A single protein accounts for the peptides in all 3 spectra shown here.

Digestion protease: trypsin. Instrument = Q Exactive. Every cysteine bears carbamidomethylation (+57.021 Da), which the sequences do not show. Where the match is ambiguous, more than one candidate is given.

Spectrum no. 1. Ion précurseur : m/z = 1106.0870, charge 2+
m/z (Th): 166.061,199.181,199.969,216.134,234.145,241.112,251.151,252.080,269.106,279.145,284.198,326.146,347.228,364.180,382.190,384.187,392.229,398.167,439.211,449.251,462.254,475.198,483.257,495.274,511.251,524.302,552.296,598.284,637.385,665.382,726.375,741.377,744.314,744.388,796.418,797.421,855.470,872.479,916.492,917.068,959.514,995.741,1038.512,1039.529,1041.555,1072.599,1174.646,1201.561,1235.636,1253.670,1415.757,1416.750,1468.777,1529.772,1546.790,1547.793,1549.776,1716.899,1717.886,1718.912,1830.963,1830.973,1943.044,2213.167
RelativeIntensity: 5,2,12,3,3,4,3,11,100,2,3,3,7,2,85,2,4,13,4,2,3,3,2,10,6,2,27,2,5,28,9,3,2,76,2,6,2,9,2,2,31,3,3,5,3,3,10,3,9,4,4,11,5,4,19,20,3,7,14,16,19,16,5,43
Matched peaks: 234.145 [y2] | 347.228 [y3] | 462.254 [y4] | 744.388 [y7] | 872.479 [y8] | 959.514 [y9] | 1072.599 [y10] | 1415.757 [y13] | 1546.790 [y14] | 1716.899 [y16] | 1943.044 [y18] | 269.106 [b2] | 382.190 [b3] | 495.274 [b4] | 552.296 [b5] | 665.382 [b6] | 796.418 [b7] | 1038.512 [b9] | 216.134 [y2-18] | 726.375 [y7-18] | 1529.772 [y14-17] | 364.180 [b3-18] | 1235.636 [b11-17] | 1547.793 [b14-17] | 241.112 [a2] | 524.302 [a5] | 637.385 [a6] | 251.151 [int(HI)] | 284.198 [int(ILG)] | 398.167 [int(PNAD)] | 475.198 [int(MNQT)] | 511.251 [int(PNADI)] | 598.284 [int(PNADIS)]
Peptide: MHILGIMNQTISKPNADISK
Confidence: confident

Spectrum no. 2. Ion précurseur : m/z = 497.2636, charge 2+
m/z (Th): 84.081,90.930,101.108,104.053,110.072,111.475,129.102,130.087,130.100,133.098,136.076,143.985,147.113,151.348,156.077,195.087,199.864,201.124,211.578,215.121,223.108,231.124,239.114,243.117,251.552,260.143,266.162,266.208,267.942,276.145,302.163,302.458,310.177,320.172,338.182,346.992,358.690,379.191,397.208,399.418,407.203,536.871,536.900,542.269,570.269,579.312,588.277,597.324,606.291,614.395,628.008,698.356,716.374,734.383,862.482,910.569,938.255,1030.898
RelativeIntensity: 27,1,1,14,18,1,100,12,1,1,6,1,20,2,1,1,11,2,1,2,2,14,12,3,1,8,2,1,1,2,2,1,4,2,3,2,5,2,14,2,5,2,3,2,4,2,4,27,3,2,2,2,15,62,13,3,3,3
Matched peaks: 147.113 [y1] | 310.177 [y2] | 734.383 [y6] | 862.482 [y7] | 260.143 [b2] | 397.208 [b3] | 597.324 [b5] | 129.102 [y1-18] | 130.087 [y1-17] | 716.374 [y6-18] | 358.690 [y6-18^2] | 243.117 [b2-17] | 379.191 [b3-18] | 579.312 [b5-18] | 201.124 [int(TV)] | 239.114 [int(HT)] | 266.162 [int(KH)] | 320.172 [int(HTV-18)] | 338.182 [int(HTV)] | 84.081 [Imm-K-17] | 101.108 [Imm-K] | 104.053 [Imm-M] | 110.072 [Imm-H] | 136.076 [Imm-Y]
Peptide: MKHTVSYK
Confidence: confident

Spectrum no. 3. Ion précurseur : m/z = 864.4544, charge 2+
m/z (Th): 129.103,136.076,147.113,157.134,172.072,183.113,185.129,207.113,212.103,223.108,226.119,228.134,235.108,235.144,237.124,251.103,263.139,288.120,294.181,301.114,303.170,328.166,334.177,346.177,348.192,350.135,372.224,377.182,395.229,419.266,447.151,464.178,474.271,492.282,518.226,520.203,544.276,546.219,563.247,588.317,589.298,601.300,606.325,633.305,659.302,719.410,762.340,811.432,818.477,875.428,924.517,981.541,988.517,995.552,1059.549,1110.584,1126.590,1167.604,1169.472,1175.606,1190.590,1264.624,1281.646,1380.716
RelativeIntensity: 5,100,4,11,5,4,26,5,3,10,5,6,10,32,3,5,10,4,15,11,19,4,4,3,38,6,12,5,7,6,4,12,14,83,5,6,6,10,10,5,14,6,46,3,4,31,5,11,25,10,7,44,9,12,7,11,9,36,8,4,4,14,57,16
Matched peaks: 147.113 [y1] | 294.181 [y2] | 395.229 [y3] | 492.282 [y4] | 606.325 [y5] | 719.410 [y6] | 818.477 [y7] | 981.541 [y8] | 1110.584 [y9] | 1167.604 [y10] | 1281.646 [y11] | 1380.716 [y12] | 185.129 [b2] | 348.192 [b3] | 129.103 [y1-18] | 474.271 [y4-18] | 588.317 [y5-18] | 589.298 [y5-17] | 1264.624 [y11-17] | 544.276 [b5-17] | 601.300 [b6-17] | 157.134 [a2] | 172.072 [int(NG)] | 207.113 [int(AY-28)] | 212.103 [int(NP)] | 228.134 [int(IN)] | 235.108 [int(AY)] | 235.144 [int(YV-28)] | 263.139 [int(YV)] | 301.114 [int(NGE)] | 328.166 [int(PTF-18)] | 334.177 [int(AYV)] | 346.177 [int(PTF)] | 350.135 [int(GEY)] | 377.182 [int(YVN)] | 464.178 [int(NGEY)] | 136.076 [Imm-Y]
Peptide: IAYVNGEYVINPTFK
Confidence: confident
Apparently also in the isolation window: SYTDAMAILENM(ox)PQK (2+), giving 251.103 [b2] | 372.224 [y3] | 633.305 [y5] | 762.340 [y6] | 875.428 [y7] | 988.517 [y8] | 1059.549 [y9] | 1190.590 [y10]

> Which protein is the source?
Polyribonucleotide nucleotidyltransferase (pnp, A0A0B7H0R7, Treponema phagedenis).

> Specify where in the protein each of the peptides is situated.
MKHTVSYK (1-8), IAYVNGEYVINPTFK (152-166), MHILGIMNQTISKPNADISK (529-548).

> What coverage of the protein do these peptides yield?
Of 700 residues, they cover 43 (6%).